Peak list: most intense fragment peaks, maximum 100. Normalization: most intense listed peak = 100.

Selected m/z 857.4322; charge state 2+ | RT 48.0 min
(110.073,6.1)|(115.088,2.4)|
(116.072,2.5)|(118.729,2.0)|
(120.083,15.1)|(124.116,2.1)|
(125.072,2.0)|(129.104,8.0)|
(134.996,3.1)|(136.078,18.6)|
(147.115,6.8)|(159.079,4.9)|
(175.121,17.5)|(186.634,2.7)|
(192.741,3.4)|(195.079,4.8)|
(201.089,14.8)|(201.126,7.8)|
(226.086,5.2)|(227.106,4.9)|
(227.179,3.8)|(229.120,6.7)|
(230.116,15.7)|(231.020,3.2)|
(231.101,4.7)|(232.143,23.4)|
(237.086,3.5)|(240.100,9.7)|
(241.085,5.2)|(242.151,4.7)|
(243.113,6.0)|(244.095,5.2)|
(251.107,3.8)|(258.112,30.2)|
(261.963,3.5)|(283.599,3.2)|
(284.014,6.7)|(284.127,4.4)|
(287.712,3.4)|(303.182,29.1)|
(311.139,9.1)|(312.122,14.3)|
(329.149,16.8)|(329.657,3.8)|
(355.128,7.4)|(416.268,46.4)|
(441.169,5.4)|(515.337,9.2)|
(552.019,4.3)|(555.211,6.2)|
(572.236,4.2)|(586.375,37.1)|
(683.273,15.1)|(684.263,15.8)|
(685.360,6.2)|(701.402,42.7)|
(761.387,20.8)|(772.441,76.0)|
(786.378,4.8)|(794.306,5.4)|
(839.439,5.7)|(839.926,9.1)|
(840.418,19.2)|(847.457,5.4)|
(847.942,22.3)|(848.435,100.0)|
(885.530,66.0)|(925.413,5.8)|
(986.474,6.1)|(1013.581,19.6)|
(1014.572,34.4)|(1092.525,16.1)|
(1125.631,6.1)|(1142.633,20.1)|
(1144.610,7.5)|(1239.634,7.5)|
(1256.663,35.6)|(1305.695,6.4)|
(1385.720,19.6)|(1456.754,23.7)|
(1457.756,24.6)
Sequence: QEAENQ(+0.98)QLADAVLAGR (confidence 80%) / QEAENQQ(+0.98)LADAVLAGR (confidence 20%)
The doubt is over which residue is modified.
From protein: Polyamine-modulated factor 1 (PMF1, Q6P1K2)
Position in protein: 155-170
Species: Homo sapiens
Assigned peaks, taking the likeliest candidate: 175.121 is y1 | 201.089 is internal EA | 226.086 is internal EN-H2O | 230.116 is a2 | 232.143 is y2 | 240.100 is b2-H2O | 241.085 is b2-NH3 | 242.151 is internal QL | 244.095 is internal EN | 258.112 is b2 | 303.182 is y3 | 311.139 is b3-H2O | 312.122 is b3-NH3 | 329.149 is b3 | 416.268 is y4 | 441.169 is b4-NH3 | 515.337 is y5 | 555.211 is b5-NH3 | 572.236 is b5 | 586.375 is y6 | 683.273 is b6-H2O | 684.263 is b6-NH3 | 701.402 is y7 | 772.441 is y8 | 848.435 is precursor-H2O++ | 885.530 is y9 | 925.413 is b8-NH3 | 1013.581 is y10 | 1142.633 is y11 | 1239.634 is y12-NH3 | 1256.663 is y12 | 1385.720 is y13 | 1456.754 is y14 | 1457.756 is y14 13C

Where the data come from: Sample: Homo sapiens. Digestion was done with trypsin. Fragmentation used: HCD.